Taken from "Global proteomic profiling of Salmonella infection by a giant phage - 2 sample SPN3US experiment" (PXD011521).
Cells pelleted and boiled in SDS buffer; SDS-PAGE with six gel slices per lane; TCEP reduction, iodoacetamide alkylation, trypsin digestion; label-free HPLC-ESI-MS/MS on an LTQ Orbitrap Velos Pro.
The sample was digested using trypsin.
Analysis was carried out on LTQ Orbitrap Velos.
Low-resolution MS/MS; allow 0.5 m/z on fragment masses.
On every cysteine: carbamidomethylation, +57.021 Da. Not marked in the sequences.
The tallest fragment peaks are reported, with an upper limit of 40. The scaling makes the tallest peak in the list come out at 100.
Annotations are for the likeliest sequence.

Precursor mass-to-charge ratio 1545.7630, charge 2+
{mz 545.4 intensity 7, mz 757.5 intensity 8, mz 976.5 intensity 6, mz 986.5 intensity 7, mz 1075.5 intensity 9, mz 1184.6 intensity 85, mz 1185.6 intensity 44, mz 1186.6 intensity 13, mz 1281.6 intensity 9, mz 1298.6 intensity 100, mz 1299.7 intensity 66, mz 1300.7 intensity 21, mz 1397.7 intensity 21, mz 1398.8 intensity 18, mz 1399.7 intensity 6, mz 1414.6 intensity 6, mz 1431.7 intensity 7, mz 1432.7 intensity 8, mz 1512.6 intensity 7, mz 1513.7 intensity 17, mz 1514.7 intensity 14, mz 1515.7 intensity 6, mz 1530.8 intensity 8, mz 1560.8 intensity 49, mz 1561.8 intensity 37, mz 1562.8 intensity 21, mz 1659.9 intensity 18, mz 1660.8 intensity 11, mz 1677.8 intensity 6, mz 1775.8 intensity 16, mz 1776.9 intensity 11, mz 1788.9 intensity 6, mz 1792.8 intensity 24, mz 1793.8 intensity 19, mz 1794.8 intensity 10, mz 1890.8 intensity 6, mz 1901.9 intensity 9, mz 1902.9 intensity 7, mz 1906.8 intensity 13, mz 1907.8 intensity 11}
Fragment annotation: 545.4: y4; 757.5: y6; 976.5: b9; 986.5: y8; 1075.5: b10; 1184.6: y10; 1185.6: y10 isotope; 1281.6: y11-NH3; 1298.6: y11; 1299.7: y11 isotope; 1397.7: y12; 1398.8: y12 isotope; 1414.6: b13-NH3; 1431.7: b13; 1432.7: b13 isotope; 1512.6: b14-H2O; 1513.7: b14-NH3; 1514.7: b14-NH3 isotope; 1530.8: b14; 1560.8: y13; 1561.8: y13 isotope; 1659.9: y14; 1660.8: y14 isotope; 1775.8: b16-NH3; 1776.9: b16-NH3 isotope; 1792.8: b16; 1793.8: b16 isotope; 1901.9: y16; 1902.9: y16 isotope; 1906.8: b17; 1907.8: b17 isotope
Proposed peptides:
1. N(deam)GDYLILDAVNNQVYVNPTNDVIEQLR (prob. 70%)
2. other (prob. 30%)
Measured neutral mass: 3089.511 Da